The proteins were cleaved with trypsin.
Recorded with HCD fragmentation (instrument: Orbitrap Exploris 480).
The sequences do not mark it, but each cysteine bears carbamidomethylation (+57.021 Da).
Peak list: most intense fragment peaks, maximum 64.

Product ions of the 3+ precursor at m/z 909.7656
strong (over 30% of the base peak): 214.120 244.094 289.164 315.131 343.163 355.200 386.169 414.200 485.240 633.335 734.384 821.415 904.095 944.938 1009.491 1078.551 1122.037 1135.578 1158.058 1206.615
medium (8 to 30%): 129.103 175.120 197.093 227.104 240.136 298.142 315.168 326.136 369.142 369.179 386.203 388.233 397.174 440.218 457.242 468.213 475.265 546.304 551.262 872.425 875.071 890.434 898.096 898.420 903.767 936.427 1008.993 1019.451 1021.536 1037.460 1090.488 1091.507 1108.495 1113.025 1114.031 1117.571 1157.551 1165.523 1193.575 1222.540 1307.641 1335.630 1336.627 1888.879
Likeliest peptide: VNEAAPEKPQDDSGT[Dehydrated]AGGISSTSASVNR 35%; else VNEAAPEKPQD[Dehydrated]DSGTAGGISSTSASVNR 20%; else VNEAAPEKPQDD[Dehydrated]SGTAGGISSTSASVNR 20%; else VNEAAPEKPQDDS[Dehydrated]GTAGGISSTSASVNR 15%
Same sequence; the site is what is uncertain.
Identified fragments (first sequence):
- y12, 1135.578
- y8, 821.415
- y23++, 1122.037
- internal NEAA, 386.169
- b2, 214.120
- y2, 289.164
- internal NEA, 315.131
- b3, 343.163
- b4, 414.200
- y11, 1078.551
- y7, 734.384
- internal PEK, 355.200
- y13, 1206.615
- y21++ 13C, 1009.491
- y6, 633.335
- internal NE, 244.094
- y20++, 944.938
- precursor-NH3+++, 904.095
- b5, 485.240
- y24++ 13C, 1158.058
- internal PE, 227.104
- y4, 475.265
- b4-NH3, 397.174
- y1, 175.120
- y10, 1021.536
- y21++, 1008.993
- y20, 1888.879
- y5, 546.304
- y20-NH3++, 936.427
- y24++, 1157.551
- internal EAAP, 369.179
- internal AAP, 240.136
- precursor-H2O+++, 903.767
- y9-H2O, 890.434
- b5-NH3, 468.213
- b2-NH3, 197.093
- internal APE, 298.142
- b3-NH3, 326.136
- y12-H2O, 1117.571
- a4, 386.203
- a5, 457.242
- y3, 388.233
- y23-H2O++, 1113.025
- b23++, 1091.507
- a3, 315.168